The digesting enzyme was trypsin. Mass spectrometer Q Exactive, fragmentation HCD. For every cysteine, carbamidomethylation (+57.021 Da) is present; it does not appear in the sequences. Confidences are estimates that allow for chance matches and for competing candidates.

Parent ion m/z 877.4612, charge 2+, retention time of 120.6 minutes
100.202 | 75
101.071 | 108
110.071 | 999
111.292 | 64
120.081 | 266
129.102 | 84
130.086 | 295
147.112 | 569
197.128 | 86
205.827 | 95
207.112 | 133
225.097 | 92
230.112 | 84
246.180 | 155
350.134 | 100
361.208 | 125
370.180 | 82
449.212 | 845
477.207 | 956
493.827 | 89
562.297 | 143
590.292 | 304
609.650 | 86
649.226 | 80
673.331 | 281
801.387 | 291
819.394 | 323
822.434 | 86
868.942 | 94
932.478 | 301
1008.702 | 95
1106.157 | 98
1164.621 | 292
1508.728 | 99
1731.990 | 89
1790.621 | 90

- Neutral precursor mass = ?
  First m/z − 1.00728, then × 2: 1752.908 Da.

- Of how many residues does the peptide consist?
  Its length is 15 residues.

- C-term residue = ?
  Residue: lysine (K).

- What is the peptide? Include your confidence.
  [-17.0265]-QLDHLTQLVQSFDVK (confidence 0.99)

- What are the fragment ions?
  * 101.071 = Imm-Q
* 110.071 = Imm-H
* 120.081 = Imm-F
* 129.102 = y1-H2O
* 130.086 = y1-NH3
* 147.112 = y1
* 197.128 = a2
* 207.112 = b2-H2O
* 230.112 = internal-TQ
* 246.180 = y2
* 350.134 = internal-SFD
* 361.208 = y3
* 449.212 = a4
* 477.207 = b4
* 562.297 = a5
* 590.292 = b5
* 673.331 = b6-H2O
* 801.387 = b7-H2O
* 819.394 = b7
* 822.434 = y7
* 868.942 = p-NH3^2
* 932.478 = b8
* 1164.621 = y10
* 1508.728 = b13